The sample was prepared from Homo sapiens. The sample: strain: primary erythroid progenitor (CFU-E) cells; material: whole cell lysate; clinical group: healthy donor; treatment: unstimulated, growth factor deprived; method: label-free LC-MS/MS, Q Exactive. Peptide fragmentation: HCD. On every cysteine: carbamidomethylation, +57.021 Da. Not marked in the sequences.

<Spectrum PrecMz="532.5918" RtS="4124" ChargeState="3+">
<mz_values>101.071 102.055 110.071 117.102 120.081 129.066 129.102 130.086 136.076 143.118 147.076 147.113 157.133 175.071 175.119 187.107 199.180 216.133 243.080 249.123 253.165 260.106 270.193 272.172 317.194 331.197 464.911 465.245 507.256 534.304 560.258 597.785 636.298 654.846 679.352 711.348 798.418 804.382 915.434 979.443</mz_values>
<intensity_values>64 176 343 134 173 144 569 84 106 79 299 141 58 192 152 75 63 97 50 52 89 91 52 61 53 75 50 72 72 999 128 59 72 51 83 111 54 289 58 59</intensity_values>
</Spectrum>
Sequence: SSGGLSKDDIENM(+15.99)VK 90%
Modified residues: oxidation on M13; Calculated monoisotopic mass: 1594.7509 Da; Intensity explained: 35%; Bonds covered: 6 of 14; Species: Homo sapiens; Precursor neutral mass: 1594.754 Da; Residues the ladder does not order: G3-L5, S6-K7, D8-I10, N12-V14
Matched peaks: y1 = 147.113 | y4 = 507.256 | y5 = 636.298 | y8 = 979.443 | y10 2+ = 597.785 | y13 2+ = 711.348 | b2 = 175.071 | y1-H2O = 129.102 | y1-NH3 = 130.086 | y8-CH4SO = 915.434 | y13-CH4SO 2+ = 679.352 | a2 = 147.076 | imm. E = 102.055